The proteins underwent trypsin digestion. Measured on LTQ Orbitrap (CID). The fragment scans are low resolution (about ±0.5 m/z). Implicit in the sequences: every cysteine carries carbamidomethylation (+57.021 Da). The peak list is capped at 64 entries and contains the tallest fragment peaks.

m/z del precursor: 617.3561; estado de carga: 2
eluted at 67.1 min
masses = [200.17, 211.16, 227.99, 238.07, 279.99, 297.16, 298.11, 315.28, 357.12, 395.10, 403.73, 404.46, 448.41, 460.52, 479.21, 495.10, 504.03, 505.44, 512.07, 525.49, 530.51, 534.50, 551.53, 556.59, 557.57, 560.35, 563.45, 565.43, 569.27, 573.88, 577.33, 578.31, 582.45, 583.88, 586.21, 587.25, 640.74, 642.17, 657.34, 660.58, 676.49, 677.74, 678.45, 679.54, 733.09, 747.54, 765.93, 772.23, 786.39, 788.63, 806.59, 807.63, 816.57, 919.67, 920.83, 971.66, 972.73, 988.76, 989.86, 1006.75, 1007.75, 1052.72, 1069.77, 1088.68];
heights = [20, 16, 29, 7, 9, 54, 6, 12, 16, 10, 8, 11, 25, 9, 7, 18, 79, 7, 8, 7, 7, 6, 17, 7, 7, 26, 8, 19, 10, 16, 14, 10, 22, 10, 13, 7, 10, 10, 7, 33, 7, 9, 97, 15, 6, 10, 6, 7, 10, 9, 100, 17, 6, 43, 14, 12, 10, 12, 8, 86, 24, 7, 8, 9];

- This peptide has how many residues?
  Its length is 11 residues.

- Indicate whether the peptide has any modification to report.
  No.

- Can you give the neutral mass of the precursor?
  1232.698 Da = 2 × (m/z − 1.00728).

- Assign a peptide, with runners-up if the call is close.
  NLSIKTESTLK
Estimated probability: 99%
Runners-up: none

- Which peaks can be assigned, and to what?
  448.41 (y4) | 577.33 (y5 +E) | 678.45 (y6 +T) | 806.59 (y7 +K) | 919.67 (y8 +I) | 460.52 (y8 2+) | 1006.75 (y9 +S) | 504.03 (y9 2+) | 315.28 (b3 +NLS) | 556.59 (b5 +IK) | 211.16 (b2-NH3) | 297.16 (b3-H2O) | 1069.77 (b10-H2O) | 200.17 (a2) | 560.35 (y10 2+ or y5-NH3) | 679.54 (y6 M+1) | 807.63 (y7 M+1) | 920.83 (y8 M+1) | 1007.75 (y9 M+1)